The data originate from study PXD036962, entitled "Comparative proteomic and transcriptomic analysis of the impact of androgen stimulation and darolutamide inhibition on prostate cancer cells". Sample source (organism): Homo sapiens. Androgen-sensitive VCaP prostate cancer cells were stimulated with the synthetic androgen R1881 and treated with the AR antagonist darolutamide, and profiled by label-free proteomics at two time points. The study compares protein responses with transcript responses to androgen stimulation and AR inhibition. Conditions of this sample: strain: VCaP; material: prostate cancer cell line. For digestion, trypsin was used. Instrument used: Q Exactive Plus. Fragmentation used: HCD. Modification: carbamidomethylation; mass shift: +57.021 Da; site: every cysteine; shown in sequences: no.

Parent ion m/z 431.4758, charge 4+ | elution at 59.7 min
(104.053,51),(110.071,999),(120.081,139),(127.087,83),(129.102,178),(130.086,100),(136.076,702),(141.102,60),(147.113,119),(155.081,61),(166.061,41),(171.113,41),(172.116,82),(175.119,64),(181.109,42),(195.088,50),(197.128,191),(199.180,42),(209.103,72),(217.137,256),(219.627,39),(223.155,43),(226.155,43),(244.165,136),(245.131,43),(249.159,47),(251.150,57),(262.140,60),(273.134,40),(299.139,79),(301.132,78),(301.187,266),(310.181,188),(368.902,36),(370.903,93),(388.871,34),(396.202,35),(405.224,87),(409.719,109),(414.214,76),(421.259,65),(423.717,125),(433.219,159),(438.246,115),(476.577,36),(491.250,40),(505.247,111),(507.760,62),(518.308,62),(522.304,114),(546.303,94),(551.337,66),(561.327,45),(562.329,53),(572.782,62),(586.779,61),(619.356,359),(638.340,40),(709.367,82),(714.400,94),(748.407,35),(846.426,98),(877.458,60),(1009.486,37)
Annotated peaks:
147.113	y1
244.165	y2
301.187	y3
438.246	y4
219.627	y4^2
714.400	y6
877.458	y7
507.760	y8^2
476.577	y11^3
433.219	b4
546.303	b5
709.367	b6
846.426	b7
423.717	b7^2
1009.486	b8
505.247	b8^2
586.779	b9^2
129.102	y1-H2O
130.086	y1-NH3
226.155	y2-H2O
197.128	a2
405.224	a4
518.308	a5
127.087	internal GP-CO
155.081	internal GP
181.109	internal AH-CO
195.088	internal HG
209.103	internal AH
223.155	internal HI-CO
251.150	internal HI
273.134	internal YH-CO
301.132	internal YH
414.214	internal HIY
110.071	H immonium
136.076	Y immonium
Peptide: [-17.0265]-QLAHIYHYYIHGPK [0.99]
Molecular formula: C84H115N21O19
Explained intensity: 66%
Bonds covered: 11 of 13
Protein: Structural maintenance of chromosomes flexible hinge domain-containing protein 1 (SMCHD1, A6NHR9)
Species: Homo sapiens
Stretches of unproven order: Q1-A3